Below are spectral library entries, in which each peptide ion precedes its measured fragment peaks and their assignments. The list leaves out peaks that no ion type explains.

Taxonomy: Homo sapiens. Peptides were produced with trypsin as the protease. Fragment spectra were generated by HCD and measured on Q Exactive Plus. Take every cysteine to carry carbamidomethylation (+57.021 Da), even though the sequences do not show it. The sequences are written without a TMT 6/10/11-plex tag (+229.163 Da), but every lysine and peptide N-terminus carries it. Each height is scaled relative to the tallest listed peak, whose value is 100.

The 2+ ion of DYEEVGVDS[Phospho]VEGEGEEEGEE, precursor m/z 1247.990
148.060 19 y1+
159.076 10 int EG-CO
169.061 7 int EG-H2O
187.071 63 int EG
230.170 20 whole tag
244.092 7 int GEG
259.092 32 y2-H2O+
316.113 28 y3-H2O+
345.195 16 b1+
445.155 9 y4-H2O+
463.165 6 y4+
480.265 5 a2+
508.260 11 b2+
609.308 7 a3+
637.302 27 b3+
738.349 22 a4+
766.343 100 b4+
837.419 12 a5+
847.401 5 b5-H2O+
865.412 41 b5+
922.434 59 b6+
993.508 9 a7+
1021.502 28 b7+
1118.520 5 b8-H2O+
1136.529 21 b8+
1205.548 22 b9-H3PO4+
1304.623 11 b10-H3PO4+
1433.657 13 b11-H3PO4+
1619.721 6 b13-H3PO4+
1620.727 10 b13-H3PO4+ isotope
How sure: confident